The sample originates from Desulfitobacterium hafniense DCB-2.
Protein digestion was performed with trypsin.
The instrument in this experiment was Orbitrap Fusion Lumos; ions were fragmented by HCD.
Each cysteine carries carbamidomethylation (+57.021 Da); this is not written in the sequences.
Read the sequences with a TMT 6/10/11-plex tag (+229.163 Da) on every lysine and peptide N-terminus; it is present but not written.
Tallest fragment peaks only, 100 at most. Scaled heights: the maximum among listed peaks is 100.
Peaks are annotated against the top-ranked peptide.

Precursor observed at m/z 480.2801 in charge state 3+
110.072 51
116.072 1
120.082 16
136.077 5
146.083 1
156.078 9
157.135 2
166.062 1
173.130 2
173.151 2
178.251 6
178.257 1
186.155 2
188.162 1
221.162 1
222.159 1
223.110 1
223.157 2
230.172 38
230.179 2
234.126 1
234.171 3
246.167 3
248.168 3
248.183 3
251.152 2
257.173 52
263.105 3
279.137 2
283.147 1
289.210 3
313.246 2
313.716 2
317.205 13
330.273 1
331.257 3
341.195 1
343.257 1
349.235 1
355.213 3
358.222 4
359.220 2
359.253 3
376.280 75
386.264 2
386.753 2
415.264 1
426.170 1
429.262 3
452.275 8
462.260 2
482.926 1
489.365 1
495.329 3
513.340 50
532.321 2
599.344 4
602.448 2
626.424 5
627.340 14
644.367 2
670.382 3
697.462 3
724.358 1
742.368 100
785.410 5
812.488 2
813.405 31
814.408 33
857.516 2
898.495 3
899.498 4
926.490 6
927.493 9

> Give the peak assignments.
376.280 y1 +K; 513.340 y2 +H; 257.173 y2²⁺; 626.424 y3 +L; 313.716 y3²⁺; 697.462 y4 +A; 349.235 y4²⁺; 812.488 y5 +D; 317.205 b1 +S; 627.340 b3 +YF; 742.368 b4 +D; 813.405 b5 +A; 926.490 b6 +L; 359.253 y1-NH3; 495.329 y2-H2O; 462.260 b2-H2O; 724.358 b4-H2O; 289.210 a1; 452.275 a2; 599.344 a3; 785.410 a5; 898.495 a6; 223.157 internal-LH-CO; 251.152 internal-LH; 263.105 internal-FD; 426.170 internal-YFD; 110.072 imm H; 120.082 imm F; 136.077 imm Y; 230.172 tag ion

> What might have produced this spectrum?
SYFDALHK - very strong, 99%

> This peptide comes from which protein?
Fumarate reductase/succinate dehydrogenase flavoprotein domain protein (Dhaf_0462, B8G206), residues 177 to 184.

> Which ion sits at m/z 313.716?
m/z 313.716 is labelled y3²⁺, which refers to the last 3 residues (LHK), charge 2+.

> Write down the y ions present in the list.
y1, y2, y3, y4 and y5.